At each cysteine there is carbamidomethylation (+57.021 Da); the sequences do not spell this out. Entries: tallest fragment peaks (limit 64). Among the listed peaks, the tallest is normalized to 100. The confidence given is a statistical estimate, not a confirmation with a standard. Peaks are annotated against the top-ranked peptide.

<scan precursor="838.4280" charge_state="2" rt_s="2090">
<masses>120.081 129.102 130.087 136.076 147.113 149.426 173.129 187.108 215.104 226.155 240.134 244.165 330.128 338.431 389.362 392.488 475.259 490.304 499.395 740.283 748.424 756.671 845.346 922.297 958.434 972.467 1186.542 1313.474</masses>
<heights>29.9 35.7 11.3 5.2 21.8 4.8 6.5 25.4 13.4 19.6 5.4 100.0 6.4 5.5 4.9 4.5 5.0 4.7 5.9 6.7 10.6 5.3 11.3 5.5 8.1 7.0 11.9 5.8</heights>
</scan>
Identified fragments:
  147.113 y1
  244.165 y2
  490.304 y4
  215.104 b2
  330.128 b3
  845.346 b7
  958.434 b8
  1186.542 b10
  129.102 y1-H2O
  130.087 y1-NH3
  226.155 y2-H2O
  187.108 a2
  120.081 imm. F
Interpretation: DVDEEKELLDFVPK (prob. 99%)
Precursor mass error: +3.7 ppm
Share of listed intensity explained: 77%
Cleavages seen: 7 of 13
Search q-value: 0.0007
Residues the ladder does not order: D1-V2, E4-E7, L9-D10, F11-V12

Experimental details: Cleavage enzyme: trypsin. Note that the data were acquired on Q Exactive HF with HCD fragmentation.